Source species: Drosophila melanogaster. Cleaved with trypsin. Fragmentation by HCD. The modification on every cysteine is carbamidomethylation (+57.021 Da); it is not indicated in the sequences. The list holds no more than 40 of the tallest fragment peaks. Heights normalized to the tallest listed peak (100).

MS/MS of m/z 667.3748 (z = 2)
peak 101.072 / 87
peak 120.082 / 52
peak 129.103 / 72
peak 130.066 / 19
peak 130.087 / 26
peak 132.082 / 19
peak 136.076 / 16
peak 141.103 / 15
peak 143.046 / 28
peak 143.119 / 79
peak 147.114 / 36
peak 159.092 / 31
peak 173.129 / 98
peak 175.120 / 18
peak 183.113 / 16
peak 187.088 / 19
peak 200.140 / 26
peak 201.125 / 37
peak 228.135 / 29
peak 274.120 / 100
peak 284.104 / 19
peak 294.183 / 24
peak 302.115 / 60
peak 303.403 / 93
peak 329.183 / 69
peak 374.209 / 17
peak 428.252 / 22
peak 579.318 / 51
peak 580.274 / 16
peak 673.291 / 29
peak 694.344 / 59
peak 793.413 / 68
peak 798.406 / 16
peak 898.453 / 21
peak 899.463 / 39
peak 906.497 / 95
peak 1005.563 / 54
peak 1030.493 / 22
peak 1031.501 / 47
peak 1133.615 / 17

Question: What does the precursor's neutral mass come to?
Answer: Neutral mass = 2 × (m/z − 1.00728) = 1332.735 Da.

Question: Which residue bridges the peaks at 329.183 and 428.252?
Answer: With a residue mass of 99.068, valine (V) matches the gap of 99.069.

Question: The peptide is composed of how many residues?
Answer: 12 residues.

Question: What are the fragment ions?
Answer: immonium Q (101.072), immonium F (120.082), y_1-H2O (129.103), y_1-NH3 (130.087), y_1 (147.114), a_2 (173.129), b_2-H2O (183.113), internal QV-CO (200.140), b_2 (201.125), internal QV (228.135), b_3 (329.183), b_4 (428.252), y_5 (579.318), y_6 (694.344), y_7 (793.413), y_8 (906.497), y_9 (1005.563)

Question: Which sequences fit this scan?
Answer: SLQVLVDGFEVK
Reliability: high

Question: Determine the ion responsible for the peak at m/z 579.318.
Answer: The peak at m/z 579.318 comes from y_5, that is, the last 5 residues (GFEVK), charge 1+.